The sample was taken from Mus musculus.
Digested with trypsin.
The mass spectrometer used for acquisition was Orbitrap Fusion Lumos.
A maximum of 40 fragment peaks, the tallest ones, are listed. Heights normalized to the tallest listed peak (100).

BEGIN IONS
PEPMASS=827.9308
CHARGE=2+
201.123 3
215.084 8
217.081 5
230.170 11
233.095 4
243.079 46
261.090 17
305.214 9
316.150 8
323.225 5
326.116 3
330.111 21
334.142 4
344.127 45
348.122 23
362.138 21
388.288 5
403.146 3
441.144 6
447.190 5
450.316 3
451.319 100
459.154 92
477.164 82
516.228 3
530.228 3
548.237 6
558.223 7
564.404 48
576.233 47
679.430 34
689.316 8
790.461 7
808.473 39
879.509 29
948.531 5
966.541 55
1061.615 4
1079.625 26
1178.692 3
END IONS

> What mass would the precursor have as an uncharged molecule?
The expression (m/z − 1.00728) × 2 evaluates to 1653.847 Da.

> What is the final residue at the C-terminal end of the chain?
K, lysine.

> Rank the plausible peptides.
1) (+42.01)-SMTDVLSAEDIK(+304.21): 99%

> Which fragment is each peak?
201.12 int LS, 217.08 int TD, 233.10 a2, 243.08 b2-H2O, 261.09 b2, 305.21 intact tag, 316.15 int TDV, 330.11 int MTD-H2O, 334.14 a3, 344.13 b3-H2O, 348.12 int MTD, 362.14 b3, 403.15 int SAED, 447.19 int MTDV, 451.32 y1, 459.15 b4-H2O, 477.16 b4, 548.24 a5, 558.22 b5-H2O, 564.40 y2, 576.23 b5, 679.43 y3, 689.32 b6, 790.46 y4-H2O, 808.47 y4, 879.51 y5, 948.53 y6-H2O, 966.54 y6, 1061.62 y7-H2O, 1079.63 y7, 1178.69 y8